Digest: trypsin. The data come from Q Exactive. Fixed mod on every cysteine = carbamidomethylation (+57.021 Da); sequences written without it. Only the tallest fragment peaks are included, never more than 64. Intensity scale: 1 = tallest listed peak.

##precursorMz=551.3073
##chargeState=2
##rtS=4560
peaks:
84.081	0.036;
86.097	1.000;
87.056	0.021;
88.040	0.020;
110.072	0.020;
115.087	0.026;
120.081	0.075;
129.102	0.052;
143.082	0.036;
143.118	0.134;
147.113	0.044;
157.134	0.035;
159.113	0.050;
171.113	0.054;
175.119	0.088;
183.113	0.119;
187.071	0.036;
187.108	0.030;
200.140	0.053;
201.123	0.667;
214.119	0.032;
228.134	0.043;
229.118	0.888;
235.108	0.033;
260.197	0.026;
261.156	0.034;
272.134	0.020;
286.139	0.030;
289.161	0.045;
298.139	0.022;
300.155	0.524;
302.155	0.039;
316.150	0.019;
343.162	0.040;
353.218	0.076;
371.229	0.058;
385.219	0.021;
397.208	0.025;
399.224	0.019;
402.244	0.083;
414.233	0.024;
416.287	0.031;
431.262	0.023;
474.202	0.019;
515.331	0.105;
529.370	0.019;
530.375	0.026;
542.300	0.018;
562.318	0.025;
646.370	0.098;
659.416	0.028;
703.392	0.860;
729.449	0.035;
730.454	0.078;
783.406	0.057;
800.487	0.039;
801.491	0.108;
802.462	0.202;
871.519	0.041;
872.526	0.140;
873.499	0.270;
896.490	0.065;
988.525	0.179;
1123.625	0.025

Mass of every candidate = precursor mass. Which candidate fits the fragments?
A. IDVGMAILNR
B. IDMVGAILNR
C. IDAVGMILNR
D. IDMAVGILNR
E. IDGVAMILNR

C, namely IDAVGMILNR. Matching b and y ions: 7 for A, 7 for B, 12 for C, 7 for D and 9 for E.

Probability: 0.99
Assignments: 86.097 immonium L/I, 229.118 b2, 703.392 y6, 201.123 a2, 300.155 b3, 873.499 y8, 802.462 y7, 988.525 y9, 143.118 int AV-CO, 515.331 y4, 646.370 y5, 175.119 y1, 402.244 y3, 371.229 a4, 171.113 int AV, 200.140 int LN-CO, 289.161 y2, 228.134 int LN, 343.162 int DAVG, 302.155 int GMI, 187.071 int DA, 286.139 int DAV, 385.219 y3-NH3, 87.056 immonium N, 88.040 immonium D, 272.134 y2-NH3, 399.224 b4, 542.300 precursor-H2O++